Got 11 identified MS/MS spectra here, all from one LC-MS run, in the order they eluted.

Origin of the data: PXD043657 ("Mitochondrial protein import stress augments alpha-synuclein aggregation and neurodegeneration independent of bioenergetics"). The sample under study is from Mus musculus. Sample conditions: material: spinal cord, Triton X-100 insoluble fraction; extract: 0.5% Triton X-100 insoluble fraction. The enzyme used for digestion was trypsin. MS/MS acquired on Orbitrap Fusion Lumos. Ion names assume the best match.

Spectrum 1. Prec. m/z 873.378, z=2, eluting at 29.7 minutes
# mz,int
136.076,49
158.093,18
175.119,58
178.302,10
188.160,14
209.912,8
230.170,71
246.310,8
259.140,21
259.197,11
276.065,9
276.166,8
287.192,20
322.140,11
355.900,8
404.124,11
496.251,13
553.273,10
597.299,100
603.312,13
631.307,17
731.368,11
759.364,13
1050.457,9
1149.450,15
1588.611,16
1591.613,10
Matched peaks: 175.119 = y1 +R; 276.166 = y2 +T; 496.251 = y4 +GY; 597.299 = y5 +T; 287.192 = b1 +(tmt)-G; 631.307 = b4 +PSC(cam); 759.364 = b5 +Q; 1149.450 = b8 +DC(cam)D; 158.093 = y1-NH3; 259.140 = y2-NH3; 259.197 = a1; 603.312 = a4; 731.368 = a5; 276.065 = DC(cam) internal; 322.140 = TGY internal; 404.124 = C(cam)QD internal; 136.076 = immonium Y; 230.170 = tag ion
Plausible peptides:
* (tmt)-GPSC(cam)QDC(cam)DTGYTR, probability 99%
Modifications: a TMT 6/10/11-plex tag on the N-terminus, carbamidomethylation on C4 and carbamidomethylation on C7
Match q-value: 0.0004
Measured neutral mass: 1744.741 Da
Order not fixed by the main ion series: P2-C4, D6-D8, G10-Y11

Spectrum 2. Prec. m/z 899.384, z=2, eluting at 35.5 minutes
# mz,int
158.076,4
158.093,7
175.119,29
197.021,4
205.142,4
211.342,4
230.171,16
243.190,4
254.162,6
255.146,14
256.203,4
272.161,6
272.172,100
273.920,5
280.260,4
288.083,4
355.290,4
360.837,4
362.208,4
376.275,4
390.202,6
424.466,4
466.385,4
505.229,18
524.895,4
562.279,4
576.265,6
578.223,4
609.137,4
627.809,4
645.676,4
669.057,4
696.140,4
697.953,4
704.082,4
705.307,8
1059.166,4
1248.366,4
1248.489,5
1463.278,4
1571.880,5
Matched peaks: 175.119 = y1 +R; 272.172 = y2 +P; 390.202 = b1 +(tmt)-C(cam); 505.229 = b2 +D; 576.265 = b3 +A; 705.307 = b4 +E; 158.093 = y1-NH3; 254.162 = y2-H2O; 255.146 = y2-NH3; 362.208 = a1; 288.083 = GDD internal; 230.171 = tag ion
Plausible peptides:
* (tmt)-C(cam)DAEAGQGDDYDPR, probability 99%
Modifications: a TMT 6/10/11-plex tag on the N-terminus and carbamidomethylation on C1
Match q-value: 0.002
Measured neutral mass: 1796.753 Da
Order not fixed by the main ion series: A5-D12

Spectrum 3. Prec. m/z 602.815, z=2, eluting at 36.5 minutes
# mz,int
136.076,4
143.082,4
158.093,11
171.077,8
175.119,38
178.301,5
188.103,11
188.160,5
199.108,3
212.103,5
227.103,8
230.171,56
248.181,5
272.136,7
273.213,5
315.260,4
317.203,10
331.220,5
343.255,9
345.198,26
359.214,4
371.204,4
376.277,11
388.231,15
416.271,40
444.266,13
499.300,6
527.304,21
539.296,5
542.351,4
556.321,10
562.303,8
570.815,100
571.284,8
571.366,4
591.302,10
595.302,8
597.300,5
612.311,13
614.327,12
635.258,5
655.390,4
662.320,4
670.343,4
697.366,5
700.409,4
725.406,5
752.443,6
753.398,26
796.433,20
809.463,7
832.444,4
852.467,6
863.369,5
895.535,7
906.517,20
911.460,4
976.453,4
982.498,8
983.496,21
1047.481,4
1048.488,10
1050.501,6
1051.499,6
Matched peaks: 175.119 = y1 +R; 388.231 = y3 +VN; 614.327 = y5 +PE; 345.198 = b1 +(tmt)-D; 444.266 = b2 +V; 591.302 = b3 +M(ox); 158.093 = y1-NH3; 272.136 = y2-NH3; 371.204 = y3-NH3; 597.300 = y5-NH3; 697.366 = y6-CH4SO; 796.433 = y7-CH4SO; 527.304 = b3-CH4SO; 670.343 = b4-H2O; 753.398 = b5-CH4SO; 852.467 = b6-CH4SO; 317.203 = a1; 416.271 = a2; 570.815 = p-CH4SO²⁺; 230.171 = tag ion
Plausible peptides:
* (tmt)-DVM(ox)PEVNR, probability 99%
Modifications: a TMT 6/10/11-plex tag on the N-terminus and oxidation on M3
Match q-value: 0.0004
Measured neutral mass: 1203.615 Da
Order not fixed by the main ion series: P4-E5, V6-N7
Probably co-isolated: (tmt)-LVEEC(cam)NGR (2+), giving 571.366 = b3; 635.258 = y5; 700.409 = b4; 863.369 = y7

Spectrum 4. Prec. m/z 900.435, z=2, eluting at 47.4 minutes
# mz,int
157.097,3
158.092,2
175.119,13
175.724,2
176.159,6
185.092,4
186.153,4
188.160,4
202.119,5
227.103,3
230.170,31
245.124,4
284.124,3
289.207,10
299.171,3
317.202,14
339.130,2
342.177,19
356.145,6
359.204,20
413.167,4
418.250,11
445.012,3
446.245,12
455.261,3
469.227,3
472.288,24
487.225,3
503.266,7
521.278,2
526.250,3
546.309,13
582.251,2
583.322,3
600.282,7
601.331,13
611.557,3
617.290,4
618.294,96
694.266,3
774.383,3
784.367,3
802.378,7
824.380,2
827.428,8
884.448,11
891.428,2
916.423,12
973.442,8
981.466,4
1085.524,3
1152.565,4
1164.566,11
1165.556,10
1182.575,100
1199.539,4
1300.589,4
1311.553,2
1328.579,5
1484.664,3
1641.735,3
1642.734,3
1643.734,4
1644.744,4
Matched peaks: 175.119 = y1 +R; 359.204 = y3 +PS; 472.288 = y4 +L; 601.331 = y5 +E; 827.428 = y7 +PE; 884.448 = y8 +G; 1085.524 = y10 +SN; 1182.575 = y11 +P; 317.202 = b1 +(tmt)-S; 446.245 = b2 +E; 503.266 = b3 +G; 618.294 = b4 +D; 802.378 = b6 +PS; 916.423 = b7 +N; 973.442 = b8 +G; 1199.539 = b10 +PE; 1328.579 = b11 +E; 158.092 = y1-NH3; 245.124 = y2-NH3; 342.177 = y3-NH3; 455.261 = y4-NH3; 583.322 = y5-H2O; 981.466 = y9-NH3; 1164.566 = y11-H2O; 1165.556 = y11-NH3; 600.282 = b4-H2O; 784.367 = b6-H2O; 1311.553 = b11-NH3; 289.207 = a1; 418.250 = a2; 774.383 = a6; 1300.589 = a11; 891.428 = p-H2O²⁺; 157.097 = PS-CO internal; 185.092 = PS internal; 227.103 = PE internal; 284.124 = GPE internal; 356.145 = PEE internal; 413.167 = GPEE internal; 469.227 = PEEL internal; 582.251 = PSNGPE internal; 230.170 = tag ion
Plausible peptides:
* (tmt)-SEGDPSNGPEELPSR, probability 99%
Modifications: a TMT 6/10/11-plex tag on the N-terminus
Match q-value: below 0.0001
Measured neutral mass: 1798.855 Da
Order not fixed by the main ion series: P9-E10, P13-S14

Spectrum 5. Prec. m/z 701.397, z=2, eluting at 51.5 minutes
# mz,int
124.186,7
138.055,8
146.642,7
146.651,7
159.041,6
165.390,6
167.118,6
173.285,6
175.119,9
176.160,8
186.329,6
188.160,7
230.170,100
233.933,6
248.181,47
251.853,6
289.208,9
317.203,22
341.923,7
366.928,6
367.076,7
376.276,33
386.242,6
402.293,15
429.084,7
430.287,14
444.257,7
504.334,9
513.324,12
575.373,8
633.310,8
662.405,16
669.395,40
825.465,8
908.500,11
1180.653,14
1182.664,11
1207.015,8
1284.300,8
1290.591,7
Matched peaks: 376.276 = y1 +K(tmt); 504.334 = y2 +Q; 575.373 = y3 +A; 662.405 = y4 +S; 825.465 = y5 +Y; 317.203 = b1 +(tmt)-S; 430.287 = b2 +L; 908.500 = y6-CH4SO; 513.324 = b3-CH4SO; 289.208 = a1; 402.293 = a2; 669.395 = p-CH4SO²⁺; 230.170 = tag ion
Plausible peptides:
* (tmt)-SLM(ox)YSAQK(tmt), probability 99%
Modifications: a TMT 6/10/11-plex tag on the N-terminus, oxidation on M3 and a TMT 6/10/11-plex tag on K8
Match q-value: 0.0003
Measured neutral mass: 1400.779 Da
Order not fixed by the main ion series: none

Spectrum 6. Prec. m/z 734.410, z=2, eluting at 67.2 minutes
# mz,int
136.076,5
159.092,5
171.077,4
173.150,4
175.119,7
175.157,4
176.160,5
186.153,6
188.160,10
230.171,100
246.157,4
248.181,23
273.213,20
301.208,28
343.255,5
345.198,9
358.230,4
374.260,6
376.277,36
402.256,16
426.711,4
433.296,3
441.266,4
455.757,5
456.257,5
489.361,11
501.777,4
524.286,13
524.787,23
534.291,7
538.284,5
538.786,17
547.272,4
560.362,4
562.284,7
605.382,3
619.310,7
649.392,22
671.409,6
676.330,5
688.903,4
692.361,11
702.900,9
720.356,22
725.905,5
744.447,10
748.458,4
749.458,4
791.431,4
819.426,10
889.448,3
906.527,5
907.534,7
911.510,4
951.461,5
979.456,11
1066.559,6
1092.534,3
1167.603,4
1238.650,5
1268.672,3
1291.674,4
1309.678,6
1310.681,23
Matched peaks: 376.277 = y1 +K(tmt); 489.361 = y2 +L; 649.392 = y3 +C(cam); 748.458 = y4 +V; 906.527 = y6 +GT; 1066.559 = y7 +C(cam); 1167.603 = y8 +T; 301.208 = b1 +(tmt)-A; 402.256 = b2 +T; 562.284 = b3 +C(cam); 619.310 = b4 +G; 720.356 = b5 +T; 819.426 = b6 +V; 979.456 = b7 +C(cam); 1092.534 = b8 +L; 273.213 = a1; 374.260 = a2; 534.291 = a3; 692.361 = a5; 791.431 = a6; 951.461 = a7; 230.171 = tag ion
Plausible peptides:
* (tmt)-ATC(cam)GTVC(cam)LK(tmt), probability 99%
Modifications: a TMT 6/10/11-plex tag on the N-terminus, carbamidomethylation on C3, carbamidomethylation on C7 and a TMT 6/10/11-plex tag on K9
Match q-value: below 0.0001
Measured neutral mass: 1466.805 Da
Order not fixed by the main ion series: none

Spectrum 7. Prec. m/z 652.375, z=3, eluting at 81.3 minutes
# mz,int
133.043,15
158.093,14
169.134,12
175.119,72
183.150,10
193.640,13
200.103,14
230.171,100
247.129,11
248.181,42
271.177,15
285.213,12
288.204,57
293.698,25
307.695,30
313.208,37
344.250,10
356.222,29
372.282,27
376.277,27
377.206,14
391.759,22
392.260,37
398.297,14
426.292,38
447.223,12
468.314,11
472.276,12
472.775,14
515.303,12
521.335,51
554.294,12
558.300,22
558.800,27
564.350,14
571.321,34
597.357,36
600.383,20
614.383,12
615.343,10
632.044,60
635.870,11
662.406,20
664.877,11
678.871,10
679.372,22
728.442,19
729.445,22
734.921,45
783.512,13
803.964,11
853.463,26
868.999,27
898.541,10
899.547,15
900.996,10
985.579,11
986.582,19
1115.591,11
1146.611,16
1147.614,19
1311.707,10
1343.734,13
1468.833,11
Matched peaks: 175.119 = y1 +R; 288.204 = y2 +L; 600.383 = y5 +AQI; 728.442 = y6 +Q; 898.541 = y8 +GL; 985.579 = y9 +S; 193.640 = b1²⁺ +(tmt)-R; 614.383 = b3 +VE; 307.695 = b3²⁺; 356.222 = b4²⁺ +P; 158.093 = y1-NH3; 271.177 = y2-NH3; 468.314 = b2-NH3; 597.357 = b3-NH3; 133.043 = immonium C(cam); 230.171 = tag ion
Plausible peptides:
* (tmt)-RVEPVC(cam)SGLQAQILR, probability 99%
Modifications: a TMT 6/10/11-plex tag on the N-terminus and carbamidomethylation on C6
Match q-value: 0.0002
Measured neutral mass: 1954.103 Da
Order not fixed by the main ion series: V2-E3, V5-C6, G8-L9, A11-I13

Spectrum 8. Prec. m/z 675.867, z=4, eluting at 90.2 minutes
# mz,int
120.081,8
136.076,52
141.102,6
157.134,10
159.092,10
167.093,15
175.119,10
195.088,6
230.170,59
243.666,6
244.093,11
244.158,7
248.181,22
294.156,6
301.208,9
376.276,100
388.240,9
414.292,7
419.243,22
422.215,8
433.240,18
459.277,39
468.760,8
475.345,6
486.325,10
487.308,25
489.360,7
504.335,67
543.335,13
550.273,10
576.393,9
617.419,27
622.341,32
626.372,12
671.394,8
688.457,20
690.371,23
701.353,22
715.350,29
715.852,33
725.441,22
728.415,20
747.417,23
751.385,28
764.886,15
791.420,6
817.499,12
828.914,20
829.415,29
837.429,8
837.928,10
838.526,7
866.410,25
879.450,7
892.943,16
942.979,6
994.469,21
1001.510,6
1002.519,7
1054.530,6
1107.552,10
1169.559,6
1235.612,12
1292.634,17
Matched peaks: 376.276 = y1 +K(tmt); 504.335 = y2 +Q; 617.419 = y3 +L; 688.457 = y4 +A; 817.499 = y5 +E; 301.208 = b1 +(tmt)-A; 388.240 = b2 +S; 459.277 = b3 +A; 622.341 = b4 +Y; 751.385 = b5 +E; 866.410 = b6 +D; 994.469 = b7 +Q; 1107.552 = b8 +L; 1235.612 = b9 +Q; 1292.634 = b10 +G; 715.350 = b11²⁺ +H; 764.886 = b12²⁺ +V; 828.914 = b13²⁺ +Q; 892.943 = b14²⁺ +Q; 486.325 = y2-H2O; 487.308 = y2-NH3; 244.158 = y2-NH3²⁺; 167.093 = GH-CO internal; 195.088 = GH internal; 244.093 = DQ internal; 294.156 = GHV internal; 422.215 = QGHV internal; 136.076 = immonium Y; 230.170 = tag ion; 715.852 = b11²⁺ isotope; 829.415 = b13²⁺ isotope
Plausible peptides:
* (tmt)-ASAYEDQLQGHVQQVEALQK(tmt), probability 99%
Modifications: a TMT 6/10/11-plex tag on the N-terminus and a TMT 6/10/11-plex tag on K20
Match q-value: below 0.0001
Measured neutral mass: 2699.439 Da
Order not fixed by the main ion series: none

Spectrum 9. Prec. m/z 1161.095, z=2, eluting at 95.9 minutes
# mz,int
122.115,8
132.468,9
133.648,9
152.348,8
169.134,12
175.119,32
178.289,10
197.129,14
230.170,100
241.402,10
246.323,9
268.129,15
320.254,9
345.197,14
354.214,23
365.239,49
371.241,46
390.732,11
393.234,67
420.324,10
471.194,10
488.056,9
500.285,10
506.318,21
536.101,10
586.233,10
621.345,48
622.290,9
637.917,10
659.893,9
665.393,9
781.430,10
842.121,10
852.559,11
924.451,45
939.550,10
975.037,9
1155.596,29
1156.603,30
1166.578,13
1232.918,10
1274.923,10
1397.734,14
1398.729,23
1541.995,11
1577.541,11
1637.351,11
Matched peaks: 175.119 = y1 +R; 371.241 = y3 +PV; 500.285 = y4 +E; 1155.596 = y10; 1397.734 = y12 +LE; 393.234 = b1 +(tmt)-Y; 506.318 = b2 +I; 621.345 = b3 +D; 924.451 = b6 +STD; 1166.578 = b8 +LE; 354.214 = y3-NH3; 365.239 = a1; 169.134 = PV-CO internal; 197.129 = PV internal; 230.170 = tag ion; 1156.603 = y10 isotope; 1398.729 = y12 isotope
Plausible peptides:
* (tmt)-YIDSTDLEPSTLQEEPVR, probability 90%
Modifications: a TMT 6/10/11-plex tag on the N-terminus
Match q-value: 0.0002
Measured neutral mass: 2320.175 Da
Order not fixed by the main ion series: S4-D6, L7-E8, P9-E14, P16-V17

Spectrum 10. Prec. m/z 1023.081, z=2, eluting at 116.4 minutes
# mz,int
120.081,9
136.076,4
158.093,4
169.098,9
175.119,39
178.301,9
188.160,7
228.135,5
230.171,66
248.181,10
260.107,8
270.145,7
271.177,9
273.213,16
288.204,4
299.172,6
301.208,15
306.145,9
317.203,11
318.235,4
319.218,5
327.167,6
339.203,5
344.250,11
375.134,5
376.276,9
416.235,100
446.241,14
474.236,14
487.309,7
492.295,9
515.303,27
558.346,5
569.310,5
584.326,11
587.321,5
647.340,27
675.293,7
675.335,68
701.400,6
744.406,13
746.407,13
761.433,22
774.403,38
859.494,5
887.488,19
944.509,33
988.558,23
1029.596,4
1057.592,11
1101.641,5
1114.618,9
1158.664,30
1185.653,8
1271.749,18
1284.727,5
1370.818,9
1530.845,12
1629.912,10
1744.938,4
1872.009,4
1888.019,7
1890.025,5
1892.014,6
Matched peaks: 175.119 = y1 +R; 288.204 = y2 +L; 492.295 = y4 +GF; 761.433 = y7 +PAT; 988.558 = y10 +GAV; 1101.641 = y11 +I; 1158.664 = y12 +G; 1271.749 = y13 +L; 1370.818 = y14 +V; 1530.845 = y15 +C(cam); 1629.912 = y16 +V; 1744.938 = y17 +D; 301.208 = b1 +(tmt)-A; 416.235 = b2 +D; 515.303 = b3 +V; 675.335 = b4 +C(cam); 774.403 = b5 +V; 887.488 = b6 +L; 944.509 = b7 +G; 1057.592 = b8 +I; 1114.618 = b9 +G; 1185.653 = b10 +A; 1284.727 = b11 +V; 158.093 = y1-NH3; 271.177 = y2-NH3; 744.406 = y7-NH3; 273.213 = a1; 487.309 = a3; 647.340 = a4; 746.407 = a5; 859.494 = a6; 1029.596 = a8; 169.098 = PA internal; 228.135 = GIG internal; 260.107 = VC(cam) internal; 270.145 = PAT internal; 299.172 = GIGA internal; 306.145 = TGF internal; 327.167 = PATG internal; 339.203 = AVPA internal; 375.134 = DVC(cam) internal; 474.236 = PATGF internal; 587.321 = PATGFL internal; 120.081 = immonium F; 230.171 = tag ion
Plausible peptides:
* (tmt)-ADVC(cam)VLGIGAVPATGFLR, probability 99%
Modifications: a TMT 6/10/11-plex tag on the N-terminus and carbamidomethylation on C4
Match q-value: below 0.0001
Measured neutral mass: 2044.147 Da
Order not fixed by the main ion series: P12-T14, G15-F16

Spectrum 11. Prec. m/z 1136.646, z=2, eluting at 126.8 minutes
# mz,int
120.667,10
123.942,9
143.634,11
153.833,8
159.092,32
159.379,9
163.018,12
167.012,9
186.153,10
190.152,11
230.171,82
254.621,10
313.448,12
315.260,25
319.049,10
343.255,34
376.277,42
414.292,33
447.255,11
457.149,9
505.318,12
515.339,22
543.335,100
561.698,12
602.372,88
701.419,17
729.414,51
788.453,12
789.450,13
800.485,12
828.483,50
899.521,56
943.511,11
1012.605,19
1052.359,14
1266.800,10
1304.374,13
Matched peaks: 376.277 = y1 +K(tmt); 505.318 = y2 +E; 602.372 = y3 +P; 788.453 = y4 +W; 343.255 = b1 +(tmt)-L; 414.292 = b2 +A; 543.335 = b3 +E; 729.414 = b4 +W; 828.483 = b5 +V; 899.521 = b6 +A; 1012.605 = b7 +I; 315.260 = a1; 515.339 = a3; 701.419 = a4; 800.485 = a5; 159.092 = immonium W; 230.171 = tag ion; 789.450 = y4 isotope
Plausible peptides:
* (tmt)-LAEWVAIQSVSAWPEK(tmt), probability 99%
Modifications: a TMT 6/10/11-plex tag on the N-terminus and a TMT 6/10/11-plex tag on K16
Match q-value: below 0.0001
Measured neutral mass: 2271.277 Da
Order not fixed by the main ion series: Q8-A12